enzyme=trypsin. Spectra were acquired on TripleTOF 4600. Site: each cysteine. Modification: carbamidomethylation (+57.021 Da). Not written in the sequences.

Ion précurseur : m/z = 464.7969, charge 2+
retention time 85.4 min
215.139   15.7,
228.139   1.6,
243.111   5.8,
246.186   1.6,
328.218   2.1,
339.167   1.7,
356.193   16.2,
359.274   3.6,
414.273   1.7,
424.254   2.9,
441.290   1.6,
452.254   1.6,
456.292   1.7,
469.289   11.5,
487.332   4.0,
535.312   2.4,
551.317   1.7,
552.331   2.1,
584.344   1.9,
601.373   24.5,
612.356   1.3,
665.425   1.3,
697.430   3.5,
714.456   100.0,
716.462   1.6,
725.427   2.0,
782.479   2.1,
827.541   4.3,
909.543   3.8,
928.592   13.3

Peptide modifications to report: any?
Modifications to report: none.

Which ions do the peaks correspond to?
b2 at 215.139, internal-NQ at 243.111, y2 at 246.186, b3 at 328.218, internal-LNQ at 356.193, y3 at 359.274, y7 2+ at 414.273, b4-H2O at 424.254, p-NH3 2+ at 456.292, y4 at 487.332, y5-NH3 at 584.344, y5 at 601.373, y6-NH3 at 697.430, y6 at 714.456, b7 at 782.479, y7 at 827.541, p at 928.592

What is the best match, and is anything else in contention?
{"TLLNQLVK": "99%"}